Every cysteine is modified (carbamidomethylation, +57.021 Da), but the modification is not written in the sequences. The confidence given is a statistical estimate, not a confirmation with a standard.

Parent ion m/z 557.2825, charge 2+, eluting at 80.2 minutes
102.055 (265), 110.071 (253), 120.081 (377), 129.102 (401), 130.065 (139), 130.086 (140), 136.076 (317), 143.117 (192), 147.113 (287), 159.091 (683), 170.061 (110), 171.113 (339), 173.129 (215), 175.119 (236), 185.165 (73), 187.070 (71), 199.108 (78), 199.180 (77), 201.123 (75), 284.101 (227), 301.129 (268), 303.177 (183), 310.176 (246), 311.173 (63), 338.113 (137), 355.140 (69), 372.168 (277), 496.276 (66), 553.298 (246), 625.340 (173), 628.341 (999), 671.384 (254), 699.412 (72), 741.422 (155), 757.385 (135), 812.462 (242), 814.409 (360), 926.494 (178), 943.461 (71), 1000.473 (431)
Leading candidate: IGEGGFGSVYK 0.50; LGEGGFGSVYK 0.50
These differ only by I and L, which have the same mass.
Identified fragments, taking the likeliest candidate:
102.055 E immonium
120.081 F immonium
129.102 y1-H2O
130.086 y1-NH3
136.076 Y immonium
143.117 a2
147.113 y1
171.113 b2
310.176 y2
496.276 y4
553.298 y5
757.385 y7
814.409 y8
1000.473 y10
Probable co-eluting peptide: WNALPVEQR [z=2] - y1 175.119, b2 301.129, y2 303.177, b3 372.168, y5 628.341, y6 741.422, y7 812.462

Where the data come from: Digest: trypsin. The experiment used Q Exactive as its mass spectrometer.